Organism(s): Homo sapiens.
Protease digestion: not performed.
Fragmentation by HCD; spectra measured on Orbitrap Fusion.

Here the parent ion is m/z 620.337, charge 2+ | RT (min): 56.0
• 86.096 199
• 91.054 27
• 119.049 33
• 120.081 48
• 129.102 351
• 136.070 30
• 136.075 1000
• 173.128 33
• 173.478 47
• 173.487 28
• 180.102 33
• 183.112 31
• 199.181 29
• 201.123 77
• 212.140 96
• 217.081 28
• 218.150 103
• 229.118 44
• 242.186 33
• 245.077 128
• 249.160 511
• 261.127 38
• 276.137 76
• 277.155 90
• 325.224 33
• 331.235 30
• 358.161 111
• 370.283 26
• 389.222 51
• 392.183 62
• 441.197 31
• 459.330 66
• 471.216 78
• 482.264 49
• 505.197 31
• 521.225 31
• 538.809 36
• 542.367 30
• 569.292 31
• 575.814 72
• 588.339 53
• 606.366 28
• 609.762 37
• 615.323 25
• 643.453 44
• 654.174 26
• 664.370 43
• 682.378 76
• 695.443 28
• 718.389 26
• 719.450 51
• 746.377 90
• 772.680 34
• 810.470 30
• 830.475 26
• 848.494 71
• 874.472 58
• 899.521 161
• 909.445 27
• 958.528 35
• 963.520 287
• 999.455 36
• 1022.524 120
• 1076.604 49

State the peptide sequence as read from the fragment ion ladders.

The precursor has m/z 620.337 and charge 2+, which gives a neutral mass of 1238.659 Da.

From the C-terminus, the y series, with water plus one proton (19.018) as its origin:
y2 218.150: +199.132 = possibly A + K
y3 331.235: +113.085 = L/I
y4 459.330: +128.095 = K
y5 606.366: +147.036 = M(+15.99)
y6 719.450: +113.084 = L/I
y7 848.494: +129.044 = E
y8 963.520: +115.026 = D
y9 1076.604: +113.084 = L/I
Intact peptide (MH+) less the final y ion: 163.06 = Y

Take a proton (1.007) as the start and read the b series from the N-terminus:
b2 277.155: +276.148 = possibly L/I + Y
b3 392.183: +115.028 = D
b4 521.225: +129.042 = E
b ion 909.445: +388.220 = residues left unassigned
b ion 1022.524: +113.079 = L/I
Subtract the last b ion from the whole peptide (MH+, less water): 199.13 = possibly A + K

What the steps support is YLDELM[Oxidation]KL<199.132>; they leave the rest open. Read L as L or I.

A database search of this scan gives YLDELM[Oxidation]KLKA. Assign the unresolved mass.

- KA: calculated 199.132, observed 199.132
Total: 1238.658 Da calculated, 1238.659 Da from the precursor.

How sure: confident
Ions assigned: 218.150 y2; 331.235 y3; 459.330 y4; 606.366 y5; 719.450 y6; 848.494 y7; 963.520 y8; 482.264 y8^2+; 1076.604 y9; 538.809 y9^2+; 277.155 b2; 392.183 b3; 521.225 b4; 909.445 b7; 1022.524 b8; 575.814 b9^2+; 201.123 y2-NH3; 542.367 y5-CH4SO; 830.475 y7-H2O; 899.521 y8-CH4SO; 958.528 b8-CH4SO; 249.160 a2; 588.339 p-CH4SO^2+; 217.081 int(DE-CO); 229.118 int(LD); 242.186 int(KL); 245.077 int(DE); 261.127 int(LM[Oxidation]); 276.137 int(M[Oxidation]K); 358.161 int(LDE); 370.283 int(KLK); 389.222 int(LM[Oxidation]K); 505.197 int(DELM[Oxidation]); 86.096 imm. L/I; 136.075 imm. Y